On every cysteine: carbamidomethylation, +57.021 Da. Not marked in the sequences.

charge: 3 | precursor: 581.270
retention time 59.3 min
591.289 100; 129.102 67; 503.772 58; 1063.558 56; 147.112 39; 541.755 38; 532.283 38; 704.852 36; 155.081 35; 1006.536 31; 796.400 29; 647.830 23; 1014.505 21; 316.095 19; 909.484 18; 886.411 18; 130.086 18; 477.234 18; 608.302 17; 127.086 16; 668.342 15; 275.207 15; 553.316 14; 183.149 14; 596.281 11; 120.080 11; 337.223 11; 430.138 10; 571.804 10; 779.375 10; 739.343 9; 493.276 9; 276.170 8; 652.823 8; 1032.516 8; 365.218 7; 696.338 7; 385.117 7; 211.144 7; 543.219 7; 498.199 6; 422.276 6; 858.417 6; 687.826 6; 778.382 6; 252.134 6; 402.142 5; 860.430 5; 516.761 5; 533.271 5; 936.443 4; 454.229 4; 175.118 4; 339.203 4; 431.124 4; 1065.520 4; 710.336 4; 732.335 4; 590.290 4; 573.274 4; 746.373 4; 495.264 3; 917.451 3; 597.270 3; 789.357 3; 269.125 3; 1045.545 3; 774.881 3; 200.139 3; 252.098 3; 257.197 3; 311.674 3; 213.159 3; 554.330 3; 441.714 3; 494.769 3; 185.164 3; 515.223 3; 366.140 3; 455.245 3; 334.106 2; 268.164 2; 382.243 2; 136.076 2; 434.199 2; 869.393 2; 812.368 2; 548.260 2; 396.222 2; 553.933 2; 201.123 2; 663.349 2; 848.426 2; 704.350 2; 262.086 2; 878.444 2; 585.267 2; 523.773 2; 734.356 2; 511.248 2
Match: EGM[Oxidation]NIVEAMERFGSR (prob. 99%)
PTMs: oxidation on M3 | Chemical formula: C71H116N22O25S2 | Calculated mass: 1740.7923 Da | Matched intensity: 26% | Bonds covered: 8 of 14 | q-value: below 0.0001 | Neutral mass: 1740.788 Da | Stretches of unproven order: E1-M3, M9-E10, R11-S14
Assignments:
175.118	y1+
311.674	y5++
441.714	y7++
477.234	y8++
541.755	y9++
591.289	y10++
647.830	y11++
704.852	y12++
334.106	b3+
734.356	y6-NH3+
696.338	y12-NH3++
316.095	b3-H2O+
430.138	b4-H2O+
431.124	b4-NH3+
543.219	b5-H2O+
120.080	immonium F

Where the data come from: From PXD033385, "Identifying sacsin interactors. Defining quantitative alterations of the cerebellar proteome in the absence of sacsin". Organisms in this study: Homo sapiens and Mus musculus. Sample details: strain: C57BL/6; material: cerebellum; genotype: Sacs knockout; extract: whole tissue lysate (8 M urea); method: Orbitrap Exploris 480. The proteins were cleaved with trypsin. The method of fragmentation was HCD.